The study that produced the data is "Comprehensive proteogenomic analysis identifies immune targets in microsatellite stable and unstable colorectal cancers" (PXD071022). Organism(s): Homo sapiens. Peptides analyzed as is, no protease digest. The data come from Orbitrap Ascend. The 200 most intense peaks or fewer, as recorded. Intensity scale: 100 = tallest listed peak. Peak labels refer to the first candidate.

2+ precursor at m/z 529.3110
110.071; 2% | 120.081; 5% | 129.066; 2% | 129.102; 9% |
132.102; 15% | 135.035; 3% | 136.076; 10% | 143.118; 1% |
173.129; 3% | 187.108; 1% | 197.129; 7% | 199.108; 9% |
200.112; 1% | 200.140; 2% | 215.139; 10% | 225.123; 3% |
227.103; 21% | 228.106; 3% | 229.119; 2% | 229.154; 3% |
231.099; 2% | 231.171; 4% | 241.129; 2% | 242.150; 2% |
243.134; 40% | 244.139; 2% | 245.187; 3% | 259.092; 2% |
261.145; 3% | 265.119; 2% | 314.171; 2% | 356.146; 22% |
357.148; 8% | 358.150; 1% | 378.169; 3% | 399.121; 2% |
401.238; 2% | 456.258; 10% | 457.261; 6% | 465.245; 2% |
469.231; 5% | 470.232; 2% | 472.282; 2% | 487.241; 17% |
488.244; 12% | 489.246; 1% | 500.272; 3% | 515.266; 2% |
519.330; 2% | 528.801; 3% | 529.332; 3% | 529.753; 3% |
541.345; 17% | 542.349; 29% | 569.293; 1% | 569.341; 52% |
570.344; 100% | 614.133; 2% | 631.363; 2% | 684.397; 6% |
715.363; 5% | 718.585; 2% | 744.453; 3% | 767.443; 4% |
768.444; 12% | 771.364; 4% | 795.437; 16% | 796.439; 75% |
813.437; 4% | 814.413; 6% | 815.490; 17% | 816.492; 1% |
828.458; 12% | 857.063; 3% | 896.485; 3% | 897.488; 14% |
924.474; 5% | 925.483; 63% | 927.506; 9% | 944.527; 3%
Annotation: {"243.134": "b2", "815.490": "y7", "132.102": "y1", "215.139": "a2", "927.506": "y8-NH3", "684.397": "b6", "813.437": "b7", "245.187": "y2", "944.527": "y8", "225.123": "b2-H2O", "744.453": "y6", "244.139": "b2 M+1", "631.363": "y5", "314.171": "b3", "816.492": "y7 M+1"}
Match: IEALKEELL
Estimated confidence: 99%
Not ruled out: none in contention
Formula: C48H84N10O16
Calculated mass: 1056.6067 Da
Explained intensity: 16%
Bonds covered: 7 of 8
Residues whose order the peaks leave open: K5-E6
Probable second peptide in the scan: RELGLPEEL/2 at m/z 528.29, with y2 261.145, b4 456.258, y4 487.241, b5 569.341, b7 795.437, b8 924.474